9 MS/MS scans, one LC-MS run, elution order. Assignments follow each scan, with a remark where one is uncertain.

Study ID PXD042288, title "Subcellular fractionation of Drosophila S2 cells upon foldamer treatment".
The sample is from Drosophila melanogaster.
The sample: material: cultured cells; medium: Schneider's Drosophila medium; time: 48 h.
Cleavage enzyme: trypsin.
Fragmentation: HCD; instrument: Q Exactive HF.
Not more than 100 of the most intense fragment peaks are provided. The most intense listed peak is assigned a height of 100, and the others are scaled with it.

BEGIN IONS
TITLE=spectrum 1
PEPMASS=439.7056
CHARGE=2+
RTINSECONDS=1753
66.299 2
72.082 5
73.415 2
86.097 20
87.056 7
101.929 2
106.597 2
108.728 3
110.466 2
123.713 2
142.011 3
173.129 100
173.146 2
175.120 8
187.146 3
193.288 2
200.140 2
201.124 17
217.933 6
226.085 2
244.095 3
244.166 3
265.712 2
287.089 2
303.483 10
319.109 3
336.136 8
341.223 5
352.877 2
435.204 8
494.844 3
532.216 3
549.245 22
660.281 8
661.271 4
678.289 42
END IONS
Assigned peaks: y1 (175.120), y2 (336.136), y3 (435.204), y4 (549.245), y5 (678.289), b2 (201.124), y2-17 (319.109), y4-17 (532.216), y5-18 (660.281), y5-17 (661.271), a2 (173.129), internal-EN-18 (226.085), internal-EN (244.095), imm. V (72.082), imm. L/I (86.097), imm. N (87.056)
Ranking:
  SLENVC[+58.0055]R (confidence 90%)
Precursor neutral mass: 877.397 Da

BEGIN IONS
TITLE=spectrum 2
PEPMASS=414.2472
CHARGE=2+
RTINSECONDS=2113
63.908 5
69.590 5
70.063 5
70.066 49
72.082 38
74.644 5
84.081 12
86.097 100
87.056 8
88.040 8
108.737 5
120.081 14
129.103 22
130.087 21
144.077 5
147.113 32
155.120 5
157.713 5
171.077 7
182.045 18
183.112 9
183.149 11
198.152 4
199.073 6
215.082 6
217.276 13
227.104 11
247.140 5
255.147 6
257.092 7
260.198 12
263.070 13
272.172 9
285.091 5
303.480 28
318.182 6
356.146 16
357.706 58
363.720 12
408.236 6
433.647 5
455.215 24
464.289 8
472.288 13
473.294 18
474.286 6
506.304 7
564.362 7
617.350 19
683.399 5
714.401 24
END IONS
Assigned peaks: y1 (147.113), y2 (260.198), y5 (617.350), y6 (714.401), y6^2 (357.706), y1-18 (129.103), y1-17 (130.087), a2 (183.149), internal-PE (227.104), internal-PEE (356.146), internal-PEEV (455.215), imm. P (70.066), imm. V (72.082), imm. K-17 (84.081), imm. L/I (86.097)
Ranking:
  LPEEVLK (confidence 55%)
Precursor neutral mass: 826.480 Da

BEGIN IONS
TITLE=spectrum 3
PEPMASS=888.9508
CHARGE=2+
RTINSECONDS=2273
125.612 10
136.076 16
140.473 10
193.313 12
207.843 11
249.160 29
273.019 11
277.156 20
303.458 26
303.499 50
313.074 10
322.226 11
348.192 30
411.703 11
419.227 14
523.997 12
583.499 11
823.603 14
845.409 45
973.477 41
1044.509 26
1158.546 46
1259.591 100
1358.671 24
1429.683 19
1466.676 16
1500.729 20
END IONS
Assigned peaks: y7 (845.409), y8 (973.477), y9 (1044.509), y10 (1158.546), y11 (1259.591), y12 (1358.671), y13 (1429.683), y14 (1500.729), b2 (277.156), b3 (348.192), b4 (419.227), a2 (249.160), imm. Y (136.076)
Ranking:
  YIAAVTNAQGQNEIER (confidence 99%)
Precursor neutral mass: 1775.887 Da

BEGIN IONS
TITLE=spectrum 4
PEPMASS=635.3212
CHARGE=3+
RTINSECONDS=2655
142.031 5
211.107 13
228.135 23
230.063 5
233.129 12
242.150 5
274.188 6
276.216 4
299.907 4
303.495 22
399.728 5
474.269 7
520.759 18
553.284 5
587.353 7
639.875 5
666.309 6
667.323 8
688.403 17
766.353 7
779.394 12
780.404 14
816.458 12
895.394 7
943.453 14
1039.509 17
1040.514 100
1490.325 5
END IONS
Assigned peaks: y2 (274.188), y4 (474.269), y5 (587.353), y6 (688.403), y7 (816.458), b2 (242.150), y7-18^2 (399.728)
Ranking:
  IQEIEEM[Oxidation]QAQTIAEVR (confidence 90%)
Precursor neutral mass: 1902.942 Da

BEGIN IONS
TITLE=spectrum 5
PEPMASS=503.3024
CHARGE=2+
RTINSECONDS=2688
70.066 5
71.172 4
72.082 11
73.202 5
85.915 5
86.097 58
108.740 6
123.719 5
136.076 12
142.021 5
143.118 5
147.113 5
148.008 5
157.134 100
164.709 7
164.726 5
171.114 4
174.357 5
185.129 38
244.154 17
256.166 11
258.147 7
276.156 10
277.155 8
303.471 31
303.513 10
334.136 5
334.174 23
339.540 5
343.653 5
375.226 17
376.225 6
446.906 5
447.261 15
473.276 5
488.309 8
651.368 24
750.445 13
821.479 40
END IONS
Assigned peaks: y1 (147.113), y2 (276.156), y3 (375.226), y4 (488.309), y5 (651.368), y6 (750.445), y7 (821.479), b2 (185.129), b3 (256.166), y2-18 (258.147), a2 (157.134), internal-AV-28 (143.118), internal-AV (171.114), internal-YL (277.155), internal-VYL (376.225), internal-IAVY (447.261), imm. V (72.082), imm. L/I (86.097), imm. Y (136.076)
Ranking:
  AIAVYLVEK (confidence 99%)
Precursor neutral mass: 1004.590 Da

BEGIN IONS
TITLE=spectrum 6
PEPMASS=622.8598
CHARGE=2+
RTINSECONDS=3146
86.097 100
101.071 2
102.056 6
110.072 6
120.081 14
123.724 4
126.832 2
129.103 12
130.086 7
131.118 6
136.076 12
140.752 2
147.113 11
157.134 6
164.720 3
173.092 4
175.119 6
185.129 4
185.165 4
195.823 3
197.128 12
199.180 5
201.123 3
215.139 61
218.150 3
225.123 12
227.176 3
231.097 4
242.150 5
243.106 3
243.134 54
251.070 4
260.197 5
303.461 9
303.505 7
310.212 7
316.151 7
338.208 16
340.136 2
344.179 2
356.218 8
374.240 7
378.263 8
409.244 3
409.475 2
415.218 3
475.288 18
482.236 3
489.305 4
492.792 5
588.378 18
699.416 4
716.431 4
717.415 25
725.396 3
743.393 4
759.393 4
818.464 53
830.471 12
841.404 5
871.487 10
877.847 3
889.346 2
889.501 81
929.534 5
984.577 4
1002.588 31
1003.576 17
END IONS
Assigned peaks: y1 (147.113), y2 (260.197), y3 (374.240), y4 (475.288), y5 (588.378), y6 (717.415), y7 (818.464), y8 (889.501), y9 (1002.588), b2 (243.134), b3 (356.218), y1-18 (129.103), y1-17 (130.086), y9-18 (984.577), y9-18^2 (492.792), b2-18 (225.123), b3-18 (338.208), b4-18 (409.244), a1 (102.056), a2 (215.139), internal-IA-28 (157.134), internal-AT (173.092), internal-IA (185.129), internal-LI-28 (199.180), internal-LI (227.176), internal-TE (231.097), internal-IATE (415.218), imm. L/I (86.097)
Ranking:
  ELIATELTNLK (confidence 99%)
Precursor neutral mass: 1243.705 Da

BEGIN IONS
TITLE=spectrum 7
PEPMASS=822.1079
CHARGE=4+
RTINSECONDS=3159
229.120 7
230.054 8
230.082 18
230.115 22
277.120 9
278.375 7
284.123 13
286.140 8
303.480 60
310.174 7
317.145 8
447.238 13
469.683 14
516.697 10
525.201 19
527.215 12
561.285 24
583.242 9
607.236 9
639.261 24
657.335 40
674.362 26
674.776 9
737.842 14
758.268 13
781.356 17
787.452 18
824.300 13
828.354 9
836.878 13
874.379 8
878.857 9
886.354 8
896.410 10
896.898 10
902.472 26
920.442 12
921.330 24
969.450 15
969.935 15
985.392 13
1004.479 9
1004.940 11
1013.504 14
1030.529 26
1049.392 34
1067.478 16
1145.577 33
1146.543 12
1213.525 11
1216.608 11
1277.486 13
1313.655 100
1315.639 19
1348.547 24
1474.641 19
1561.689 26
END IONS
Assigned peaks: y2 (310.174), y3 (447.238), y4 (561.285), y5 (674.362), y6 (787.452), y7 (902.472), y8 (1030.529), y9 (1145.577), y10 (1216.608), y11 (1313.655), y11^2 (657.335), y12 (1474.641), y12^2 (737.842), y13 (1561.689), y13^2 (781.356), y16^2 (969.450), y17^2 (1004.940), b5 (758.268), b6 (921.330), b7 (1049.392), b7^2 (525.201), b9 (1277.486), b9^2 (639.261), b10 (1348.547), b10^2 (674.776), y8-17 (1013.504), y14-17^2 (836.878), b7-64 (985.392), internal-LD (229.120), internal-TQ (230.115), internal-PAD (284.123), internal-TQS (317.145), internal-PADQD (527.215)
Ranking:
  YM[+15.9949]YHM[+15.9949]YQLDAFTQSC[+58.0055]PADQDIINHYK (confidence 90%)
Precursor neutral mass: 3284.402 Da

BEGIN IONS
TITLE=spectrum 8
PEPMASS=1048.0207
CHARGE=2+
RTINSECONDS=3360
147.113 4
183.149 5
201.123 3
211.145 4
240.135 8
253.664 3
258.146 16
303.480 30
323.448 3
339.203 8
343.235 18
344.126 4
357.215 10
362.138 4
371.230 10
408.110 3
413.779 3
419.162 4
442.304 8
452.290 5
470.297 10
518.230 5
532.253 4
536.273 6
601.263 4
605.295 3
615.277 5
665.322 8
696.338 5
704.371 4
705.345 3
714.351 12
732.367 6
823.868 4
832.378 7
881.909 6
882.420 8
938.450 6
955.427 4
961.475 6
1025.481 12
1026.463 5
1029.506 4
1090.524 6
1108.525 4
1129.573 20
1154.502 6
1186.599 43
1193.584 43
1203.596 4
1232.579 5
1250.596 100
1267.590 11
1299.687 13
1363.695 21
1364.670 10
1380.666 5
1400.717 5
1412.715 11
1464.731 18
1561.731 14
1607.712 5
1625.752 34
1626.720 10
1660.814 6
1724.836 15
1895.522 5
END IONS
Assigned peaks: y1 (147.113), y4 (536.273), y5 (665.322), y8 (938.450), y9 (1025.481), y11 (1193.584), y12 (1250.596), y13 (1363.695), y14 (1464.731), y15 (1625.752), y16 (1724.836), b2 (201.123), b3 (258.146), b4 (371.230), b5 (470.297), b7 (732.367), y11-64 (1129.573), y12-64 (1186.599), y12-18 (1232.579), y13-64 (1299.687), y15-18 (1607.712), y16-64 (1660.814), b3-18 (240.135), b5-18 (452.290), b7-18 (714.351), b15-18 (1412.715), a4 (343.235), a5 (442.304), a7 (704.371), internal-IGPA (339.203), internal-VC[+58.0055]T-18 (344.126), internal-SGIV (357.215), internal-VC[+58.0055]T (362.138)
Ranking:
  LSGIVC[+58.0055]TIGPASSSVEM[+15.9949]LEK (confidence 90%)
Precursor neutral mass: 2094.027 Da

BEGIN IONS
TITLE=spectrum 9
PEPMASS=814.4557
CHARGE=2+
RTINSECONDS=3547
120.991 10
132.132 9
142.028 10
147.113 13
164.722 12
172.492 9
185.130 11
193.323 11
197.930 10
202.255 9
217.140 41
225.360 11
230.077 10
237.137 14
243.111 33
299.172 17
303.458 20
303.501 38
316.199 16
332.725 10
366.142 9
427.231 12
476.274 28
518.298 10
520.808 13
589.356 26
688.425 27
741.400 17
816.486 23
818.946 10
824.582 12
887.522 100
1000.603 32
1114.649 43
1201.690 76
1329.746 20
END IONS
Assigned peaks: y1 (147.113), y4 (476.274), y5 (589.356), y6 (688.425), y7 (816.486), y8 (887.522), y9 (1000.603), y10 (1114.649), y11 (1201.690), y12 (1329.746), b2 (185.130), b3 (299.172), b4 (427.231), b7 (741.400), internal-NQ (243.111)
Ranking:
  LANQSNIAQVLSELK (confidence 99%)
Precursor neutral mass: 1626.897 Da